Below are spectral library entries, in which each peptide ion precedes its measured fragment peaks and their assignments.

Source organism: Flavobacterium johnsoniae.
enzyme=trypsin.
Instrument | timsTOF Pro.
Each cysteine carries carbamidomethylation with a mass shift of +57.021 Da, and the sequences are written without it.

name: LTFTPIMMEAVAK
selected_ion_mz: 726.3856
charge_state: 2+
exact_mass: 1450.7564
peak_list:
  249.13: 2  # internal-TF
  316.21: 1
  332.14: 2
  344.20: 9  # b(3)-H2O+
  350.17: 3  # internal-TFT
  413.17: 1
  418.23: 2
  429.27: 1
  435.26: 3  # a(4)+
  445.25: 6  # b(4)-H2O+
  463.26: 10  # b(4)+
  464.17: 1
  517.30: 2  # y(5)+
  524.28: 1
  542.28: 1
  562.24: 1
  602.27: 2  # internal-PIMME
  610.31: 2  # y(11)-H2O++
  648.34: 10  # y(6)+
  665.83: 1
  673.30: 4  # internal-PIMMEA
  673.39: 1  # b(6)+
  675.32: 2
  717.38: 6  # prec-H2O++
  744.37: 2
  772.37: 4
  774.37: 2
  779.38: 14  # y(7)+
  843.41: 3
  853.47: 1
  871.52: 1
  892.47: 5  # y(8)+
  920.46: 1
  935.48: 1  # b(8)+
  989.52: 100  # y(9)+
  991.52: 9
  1072.56: 4  # y(10)-H2O+
  1090.57: 30  # y(10)+
  1220.62: 4
  1234.64: 1
  1237.63: 10  # y(11)+
  1320.68: 6  # y(12)-H2O+
  1339.71: 1
  1416.75: 1
  1434.76: 14
Estimated confidence: very strong

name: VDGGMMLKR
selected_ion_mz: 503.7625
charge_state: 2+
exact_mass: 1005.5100
peak_list:
  215.11: 1
  230.08: 2  # internal-DGG
  246.09: 1  # internal-GGM
  274.17: 1  # y(4)++
  283.14: 1
  286.19: 1  # y(2)-NH3+
  303.22: 3  # y(2)+
  333.12: 1
  339.69: 1  # y(5)++
  361.12: 3  # internal-DGGM
  366.18: 1
  368.71: 1
  373.23: 1
  377.14: 1
  384.19: 5
  399.27: 2  # y(3)-NH3+
  401.70: 1
  416.30: 12  # y(3)+
  455.23: 2
  461.19: 1
  464.16: 2
  492.16: 1
  495.76: 1
  515.23: 2
  530.32: 4  # y(4)-NH3+
  547.34: 31  # y(4)+
  549.33: 1
  569.21: 3
  636.34: 1
  661.36: 1  # y(5)-NH3+
  678.38: 14  # y(5)+
  735.40: 19  # y(6)+
  775.40: 4  # y(7)-NH3+
  792.42: 87  # y(7)+
  794.42: 11
  865.44: 1
  873.43: 1
  889.42: 12
  907.45: 100  # y(8)+
  909.45: 9
  917.44: 2
  927.51: 3
  988.51: 6
  1006.52: 21  # prec+
Estimated confidence: very strong